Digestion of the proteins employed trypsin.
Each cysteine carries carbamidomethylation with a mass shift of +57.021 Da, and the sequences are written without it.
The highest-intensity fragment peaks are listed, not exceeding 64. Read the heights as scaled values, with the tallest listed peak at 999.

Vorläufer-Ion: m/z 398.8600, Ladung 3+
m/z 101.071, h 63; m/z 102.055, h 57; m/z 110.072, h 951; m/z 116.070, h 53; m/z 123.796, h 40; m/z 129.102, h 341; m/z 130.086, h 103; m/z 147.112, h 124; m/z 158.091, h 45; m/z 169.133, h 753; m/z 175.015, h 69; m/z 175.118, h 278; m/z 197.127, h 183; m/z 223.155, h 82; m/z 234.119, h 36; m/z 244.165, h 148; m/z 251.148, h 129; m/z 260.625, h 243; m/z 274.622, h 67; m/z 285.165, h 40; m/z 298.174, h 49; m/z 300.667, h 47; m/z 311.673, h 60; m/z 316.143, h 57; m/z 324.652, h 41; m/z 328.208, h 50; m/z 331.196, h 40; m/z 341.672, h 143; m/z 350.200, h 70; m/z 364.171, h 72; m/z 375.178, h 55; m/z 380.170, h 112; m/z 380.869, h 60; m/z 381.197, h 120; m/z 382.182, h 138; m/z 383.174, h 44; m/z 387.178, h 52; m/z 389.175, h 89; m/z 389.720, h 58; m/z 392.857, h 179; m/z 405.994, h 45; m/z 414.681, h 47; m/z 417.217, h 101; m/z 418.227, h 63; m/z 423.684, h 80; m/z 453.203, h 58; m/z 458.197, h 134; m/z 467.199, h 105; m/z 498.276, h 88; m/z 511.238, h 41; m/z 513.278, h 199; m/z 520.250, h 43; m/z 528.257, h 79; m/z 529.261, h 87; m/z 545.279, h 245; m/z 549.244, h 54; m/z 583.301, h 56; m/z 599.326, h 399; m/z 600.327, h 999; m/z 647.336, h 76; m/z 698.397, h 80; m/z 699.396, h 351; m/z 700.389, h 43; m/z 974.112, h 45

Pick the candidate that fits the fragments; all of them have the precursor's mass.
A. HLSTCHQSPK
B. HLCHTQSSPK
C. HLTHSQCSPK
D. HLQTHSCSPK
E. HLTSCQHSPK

Option B: HLCHTQSSPK. b and y ions that find a matching peak: 5 for A, 9 for B, 5 for C, 5 for D and 5 for E.

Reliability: 0.99
Ion assignments:
ion	m/z
immonium Q	101.071
immonium H	110.072
y1-18	129.102
y1-17	130.086
y1	147.112
a2	223.155
y2	244.165
b2	251.148
b4^2+	274.622
b5-18^2+	316.143
y3	331.196
b6-18^2+	380.170
b6^2+	389.175
precursor-18^3+	392.857
y4	418.227
b7-18^2+	423.684
b8-18^2+	467.199
y9-18^2+	520.250
y9^2+	529.261
y6	647.336